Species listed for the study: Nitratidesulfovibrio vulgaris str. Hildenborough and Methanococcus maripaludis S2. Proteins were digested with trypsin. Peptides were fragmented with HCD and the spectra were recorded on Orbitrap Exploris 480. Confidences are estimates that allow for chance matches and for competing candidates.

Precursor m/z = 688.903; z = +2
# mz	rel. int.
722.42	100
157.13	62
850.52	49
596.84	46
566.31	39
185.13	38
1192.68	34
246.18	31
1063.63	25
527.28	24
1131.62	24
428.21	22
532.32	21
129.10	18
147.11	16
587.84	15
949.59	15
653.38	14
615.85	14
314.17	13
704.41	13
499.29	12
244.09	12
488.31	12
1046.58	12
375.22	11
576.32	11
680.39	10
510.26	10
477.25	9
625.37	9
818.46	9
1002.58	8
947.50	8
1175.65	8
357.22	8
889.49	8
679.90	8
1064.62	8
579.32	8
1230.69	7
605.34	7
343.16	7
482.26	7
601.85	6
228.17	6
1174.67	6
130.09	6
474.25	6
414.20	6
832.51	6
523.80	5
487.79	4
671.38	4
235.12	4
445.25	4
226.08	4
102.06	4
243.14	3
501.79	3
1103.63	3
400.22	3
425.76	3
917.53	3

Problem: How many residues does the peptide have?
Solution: Peptide length = 12 residues.

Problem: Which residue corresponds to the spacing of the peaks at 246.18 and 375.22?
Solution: The gap is 129.04, which matches glutamate (E), residue mass 129.04.

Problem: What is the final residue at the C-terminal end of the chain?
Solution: The residue is lysine (K).

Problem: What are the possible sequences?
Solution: AIENVKPHLEVK
Est. probability: 0.99
Close rivals: none found

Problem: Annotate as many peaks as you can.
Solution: 102.06 [imm. E]; 129.10 [y1-H2O]; 130.09 [y1-NH3]; 147.11 [y1]; 157.13 [a2]; 185.13 [b2]; 226.08 [internal EN-H2O]; 228.17 [y2-H2O]; 235.12 [internal PH]; 243.14 [internal IE]; 244.09 [internal EN]; 246.18 [y2]; 314.17 [b3]; 343.16 [internal ENV]; 357.22 [y3-H2O]; 375.22 [y3]; 400.22 [a4]; 425.76 [y7 2+]; 428.21 [b4]; 445.25 [b8 2+]; 477.25 [internal PHLE]; 488.31 [y4]; 499.29 [a5]; 501.79 [b9 2+]; 510.26 [b5-NH3]; 527.28 [b5]; 532.32 [y9 2+]; 566.31 [b10 2+]; 576.32 [internal PHLEV]; 587.84 [y10-H2O 2+]; 596.84 [y10 2+]; 615.85 [b11 2+]; 625.37 [y5]; 653.38 [y11 2+]; 679.90 [precursor-H2O 2+]; 680.39 [precursor-NH3 2+]; 704.41 [y6-H2O]; 722.42 [y6]; 832.51 [y7-H2O]; 850.52 [y7]; 889.49 [b8]; 949.59 [y8]; 1002.58 [b9]; 1063.63 [y9]; 1103.63 [a10]; 1131.62 [b10]; 1174.67 [y10-H2O]; 1175.65 [y10-NH3]; 1192.68 [y10]; 1230.69 [b11]

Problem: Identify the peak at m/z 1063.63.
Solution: The peak at m/z 1063.63 comes from y9, that is, the last 9 residues (NVKPHLEVK), charge 1+.